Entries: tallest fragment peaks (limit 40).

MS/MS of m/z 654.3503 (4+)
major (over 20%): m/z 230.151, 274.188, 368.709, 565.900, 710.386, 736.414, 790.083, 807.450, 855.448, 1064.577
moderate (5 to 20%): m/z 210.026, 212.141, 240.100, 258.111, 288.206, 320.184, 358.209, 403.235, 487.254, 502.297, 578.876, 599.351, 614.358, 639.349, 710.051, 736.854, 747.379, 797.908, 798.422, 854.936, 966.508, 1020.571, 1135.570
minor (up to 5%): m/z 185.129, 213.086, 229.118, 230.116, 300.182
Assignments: 185.129 (int. AL) | 212.141 (b2-H2O) | 229.118 (int. LD) | 230.116 (int. QE-CO) | 230.151 (b2) | 240.100 (int. QE-H2O) | 258.111 (int. QE) | 274.188 (y2) | 320.184 (y5^2+) | 358.209 (b3) | 368.709 (y6^2+) | 403.235 (y3) | 487.254 (b4) | 502.297 (y4) | 639.349 (y5) | 710.051 (y19^3+) | 710.386 (y19^3+ 13C) | 736.414 (y6) | 797.908 (b14^2+) | 807.450 (y7) | 854.936 (b15^2+) | 966.508 (y17^2+) | 1020.571 (y9) | 1064.577 (y19^2+) | 1135.570 (y10)
Hits:
- TKQEPVTVFHQALDNVAPHVEVR (prob. 99%)
Elemental formula: C116H184N34O35 | Monoisotopic mass: 2613.3663 Da | Bonds covered: 13 of 22 | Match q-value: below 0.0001 | Stretches of unproven order: T1-K2, P5-V6, T7-L13, V22-R23

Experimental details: Digested with trypsin. For these measurements the instrument was Q Exactive.